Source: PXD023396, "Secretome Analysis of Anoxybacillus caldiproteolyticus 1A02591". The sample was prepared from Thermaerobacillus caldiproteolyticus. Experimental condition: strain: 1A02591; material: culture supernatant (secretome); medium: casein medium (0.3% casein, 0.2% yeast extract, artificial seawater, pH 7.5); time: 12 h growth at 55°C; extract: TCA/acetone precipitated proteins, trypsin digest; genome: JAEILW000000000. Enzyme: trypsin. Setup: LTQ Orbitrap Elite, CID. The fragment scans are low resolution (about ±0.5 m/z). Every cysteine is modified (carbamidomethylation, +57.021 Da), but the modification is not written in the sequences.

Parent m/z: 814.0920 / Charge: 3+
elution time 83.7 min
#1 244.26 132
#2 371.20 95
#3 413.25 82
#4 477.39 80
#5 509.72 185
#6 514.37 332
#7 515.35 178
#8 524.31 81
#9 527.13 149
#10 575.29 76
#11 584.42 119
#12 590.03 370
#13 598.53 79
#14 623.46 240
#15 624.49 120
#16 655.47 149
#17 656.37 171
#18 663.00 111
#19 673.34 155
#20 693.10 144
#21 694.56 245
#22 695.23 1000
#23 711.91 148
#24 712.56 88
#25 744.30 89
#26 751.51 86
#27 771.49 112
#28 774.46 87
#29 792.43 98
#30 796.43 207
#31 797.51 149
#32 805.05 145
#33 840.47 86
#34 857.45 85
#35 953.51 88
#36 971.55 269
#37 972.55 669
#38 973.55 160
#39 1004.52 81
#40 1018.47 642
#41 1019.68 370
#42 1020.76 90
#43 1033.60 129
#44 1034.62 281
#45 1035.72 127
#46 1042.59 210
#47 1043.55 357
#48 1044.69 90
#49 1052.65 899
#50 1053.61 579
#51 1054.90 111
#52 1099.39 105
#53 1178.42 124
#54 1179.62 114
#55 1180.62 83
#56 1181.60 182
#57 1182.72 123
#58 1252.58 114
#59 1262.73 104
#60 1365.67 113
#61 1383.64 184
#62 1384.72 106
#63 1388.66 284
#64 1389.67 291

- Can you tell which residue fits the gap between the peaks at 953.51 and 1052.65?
  The separation is 99.14, consistent with valine (V) at residue mass 99.07.

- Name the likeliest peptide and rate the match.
  MGIKPGQQIVPICPFTPM[+15.9949]ANPK [99%]

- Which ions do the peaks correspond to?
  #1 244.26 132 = y2
#2 371.20 95 = ?
#3 413.25 82 = b4-NH3
#4 477.39 80 = b9 2+
#5 509.72 185 = y9 2+
#6 514.37 332 = ?
#7 515.35 178 = ?
#8 524.31 81 = ?
#9 527.13 149 = b5 or b10 2+
#10 575.29 76 = b11 2+
#11 584.42 119 = b6
#12 590.03 370 = y10 2+
#13 598.53 79 = ?
#14 623.46 240 = ?
#15 624.49 120 = ?
#16 655.47 149 = ?
#17 656.37 171 = y6-NH3
#18 663.00 111 = ?
#19 673.34 155 = y6
#20 693.10 144 = ?
#21 694.56 245 = ?
#22 695.23 1000 = y12 2+
#23 711.91 148 = b13 2+
#24 712.56 88 = ?
#25 744.30 89 = y13 2+
#26 751.51 86 = b14-H2O 2+ or y20 3+
#27 771.49 112 = ?
#28 774.46 87 = y7
#29 792.43 98 = ?
#30 796.43 207 = ?
#31 797.51 149 = ?
#32 805.05 145 = ?
#33 840.47 86 = b8
#34 857.45 85 = ?
#35 953.51 88 = b9
#36 971.55 269 = ?
#37 972.55 669 = ?
#38 973.55 160 = ?
#39 1004.52 81 = ?
#40 1018.47 642 = y9
#41 1019.68 370 = ?
#42 1020.76 90 = ?
#43 1033.60 129 = ?
#44 1034.62 281 = b10-H2O
#45 1035.72 127 = b10-H2O 13C
#46 1042.59 210 = ?
#47 1043.55 357 = ?
#48 1044.69 90 = ?
#49 1052.65 899 = b10
#50 1053.61 579 = b10 13C
#51 1054.90 111 = ?
#52 1099.39 105 = b20 2+
#53 1178.42 124 = y10
#54 1179.62 114 = y10 13C
#55 1180.62 83 = ?
#56 1181.60 182 = ?
#57 1182.72 123 = ?
#58 1252.58 114 = ?
#59 1262.73 104 = b12
#60 1365.67 113 = ?
#61 1383.64 184 = ?
#62 1384.72 106 = ?
#63 1388.66 284 = y12
#64 1389.67 291 = y12 13C

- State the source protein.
  Putative aminopeptidase FrvX (HNR31_000603, A0A7W0BYV3), residues 151 to 172.